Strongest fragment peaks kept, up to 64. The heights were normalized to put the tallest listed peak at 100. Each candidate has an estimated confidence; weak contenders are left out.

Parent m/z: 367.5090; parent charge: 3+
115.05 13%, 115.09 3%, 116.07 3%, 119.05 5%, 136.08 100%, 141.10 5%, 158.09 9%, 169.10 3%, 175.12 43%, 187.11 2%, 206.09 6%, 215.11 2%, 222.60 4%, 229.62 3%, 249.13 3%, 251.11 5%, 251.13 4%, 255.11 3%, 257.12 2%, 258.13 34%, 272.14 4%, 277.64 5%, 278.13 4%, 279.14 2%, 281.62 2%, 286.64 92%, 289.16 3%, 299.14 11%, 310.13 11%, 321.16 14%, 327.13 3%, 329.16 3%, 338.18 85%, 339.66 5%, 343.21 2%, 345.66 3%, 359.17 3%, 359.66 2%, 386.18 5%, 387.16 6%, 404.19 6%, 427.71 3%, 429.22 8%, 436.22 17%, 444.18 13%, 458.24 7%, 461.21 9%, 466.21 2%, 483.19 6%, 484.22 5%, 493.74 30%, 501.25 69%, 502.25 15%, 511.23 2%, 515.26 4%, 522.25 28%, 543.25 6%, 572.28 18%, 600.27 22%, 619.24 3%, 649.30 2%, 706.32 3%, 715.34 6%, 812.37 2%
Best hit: GGDRDVYYR
Probability: 99%
Chemical formula: C47H69N15O16
Calculated mass: 1099.5047 Da
Matched intensity: 56%
From protein: Uncharacterized protein (RvY_12594-1, A0A1D1VK14)
Peaks accounted for: 115.05 (b2), 136.08 (imm Y), 158.09 (y1-NH3), 175.12 (y1), 251.11 (b5^2), 251.13 (y3^2), 272.14 (int DR), 299.14 (int YY-CO), 321.16 (y2-NH3), 327.13 (int YY), 329.16 (int GDR), 338.18 (y2), 386.18 (b4), 387.16 (int DRD), 427.71 (y6-NH3^2), 436.22 (y6^2), 444.18 (int GDRD), 484.22 (y3-NH3), 493.74 (y7^2), 522.25 (y8^2), 572.28 (a6), 600.27 (b6), 715.34 (y5)

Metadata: Organisms in this study: Ramazzottius varieornatus and Hypsibius exemplaris. Sample details: material: storage cells; treatment: starved 48 h. The sample was digested using trypsin. These are HCD spectra acquired on Orbitrap Exploris 480.